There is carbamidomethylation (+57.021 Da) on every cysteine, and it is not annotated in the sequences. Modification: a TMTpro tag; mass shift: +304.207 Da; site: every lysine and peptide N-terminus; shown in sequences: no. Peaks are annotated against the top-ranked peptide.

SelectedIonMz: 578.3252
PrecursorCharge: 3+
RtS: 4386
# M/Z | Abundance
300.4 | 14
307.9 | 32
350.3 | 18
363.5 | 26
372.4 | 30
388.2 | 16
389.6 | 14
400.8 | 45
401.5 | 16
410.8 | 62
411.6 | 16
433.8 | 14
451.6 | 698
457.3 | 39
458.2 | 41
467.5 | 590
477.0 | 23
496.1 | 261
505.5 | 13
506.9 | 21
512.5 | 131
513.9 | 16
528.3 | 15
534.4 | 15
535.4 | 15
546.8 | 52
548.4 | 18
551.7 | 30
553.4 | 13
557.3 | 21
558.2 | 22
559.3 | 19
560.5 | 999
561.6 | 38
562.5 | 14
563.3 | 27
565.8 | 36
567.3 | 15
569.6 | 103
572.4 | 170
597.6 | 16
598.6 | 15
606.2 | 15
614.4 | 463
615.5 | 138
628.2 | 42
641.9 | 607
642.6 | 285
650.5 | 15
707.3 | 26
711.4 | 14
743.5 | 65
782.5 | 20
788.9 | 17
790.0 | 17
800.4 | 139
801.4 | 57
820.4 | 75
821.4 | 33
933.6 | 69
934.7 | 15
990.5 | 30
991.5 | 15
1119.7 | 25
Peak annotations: 451.6 = y1 +K | 614.4 = y2 +Y | 307.9 = y2++ | 743.5 = y3 +E | 372.4 = y3++ | 800.4 = y4 +G | 400.8 = y4++ | 457.3 = y5++ +L | 707.3 = b4 | 820.4 = b5 +L | 410.8 = b5++ | 933.6 = b6 +L | 467.5 = b6++ | 990.5 = b7 +G | 496.1 = b7++ | 1119.7 = b8 +E | 560.5 = b8++ | 641.9 = b9++ +Y | 782.5 = y4-H2O | 569.6 = y7-H2O++ | 572.4 = precursor-H2O+++ | 615.5 = y2 isotope | 801.4 = y4 isotope | 821.4 = b5 isotope | 934.7 = b6 isotope | 991.5 = b7 isotope
Proposed sequence: DTGELLGEYK (0.99)
Calculated mass: 1731.9540 Da
Precursor error: -0.1 ppm
Intensity explained: 81%
Bonds covered: 6 of 9
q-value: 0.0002
Precursor neutral mass: 1731.954 Da
Stretches of unproven order: D1-E4

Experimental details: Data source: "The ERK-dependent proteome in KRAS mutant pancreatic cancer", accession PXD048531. The sample originates from Homo sapiens. Conditions of this sample: material: cultured cells; health: pancreatic ductal adenocarcinoma (KRAS mutant); extract: total peptides (global proteome); multiplexed conditions: SCH772984 1 uM vs vehicle (DMSO), 1 h and 24 h; fraction: 16. The proteins underwent trypsin digestion. Fragment spectra were generated by CID and measured on Orbitrap Fusion Lumos. Expect fragment mass errors of up to 0.5 m/z.